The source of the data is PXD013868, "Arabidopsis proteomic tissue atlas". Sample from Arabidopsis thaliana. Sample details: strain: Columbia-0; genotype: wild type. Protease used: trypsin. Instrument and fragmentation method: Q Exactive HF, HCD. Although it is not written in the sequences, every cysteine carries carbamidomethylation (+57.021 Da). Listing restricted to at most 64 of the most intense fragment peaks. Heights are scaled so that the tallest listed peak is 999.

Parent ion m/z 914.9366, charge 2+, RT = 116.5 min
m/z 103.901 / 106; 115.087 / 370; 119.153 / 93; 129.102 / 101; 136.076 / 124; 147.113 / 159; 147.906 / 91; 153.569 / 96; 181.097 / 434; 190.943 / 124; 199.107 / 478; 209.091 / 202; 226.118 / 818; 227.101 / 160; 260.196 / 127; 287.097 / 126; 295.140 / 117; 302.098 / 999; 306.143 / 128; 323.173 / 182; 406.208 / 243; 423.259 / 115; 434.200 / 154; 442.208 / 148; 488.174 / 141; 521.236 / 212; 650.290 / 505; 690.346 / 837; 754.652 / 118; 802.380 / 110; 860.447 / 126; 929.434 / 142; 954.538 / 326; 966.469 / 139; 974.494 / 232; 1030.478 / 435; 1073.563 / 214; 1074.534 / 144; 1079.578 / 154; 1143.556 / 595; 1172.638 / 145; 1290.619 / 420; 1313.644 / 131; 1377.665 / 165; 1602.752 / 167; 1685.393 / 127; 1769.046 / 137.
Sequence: EPPQSFLTTM[Oxidation]EEYIK
Match probability: 99%
Alternatives: none close
Chemical formula: C82H125N17O28S
Error: -0.8 ppm
Bonds covered: 9 of 14
Precursor neutral mass: 1827.859 Da
Residues the ladder does not order: E1-P2, P3-Q4, T9-E12
Explained peaks: y_1-H2O+ 129.102, Y immonium 136.076, y_1+ 147.113, a_2+ 199.107, b_2-H2O+ 209.091, b_2+ 227.101, y_2+ 260.196, b_3-H2O+ 306.143, int(PPQ) 323.173, y_3+ 423.259, b_4-H2O+ 434.200, b_5-H2O+ 521.236, y_7+ 929.434, y_8-CH4SO+ 966.469, y_8+ 1030.478, y_9+ 1143.556, y_10+ 1290.619, y_11+ 1377.665, y_13+ 1602.752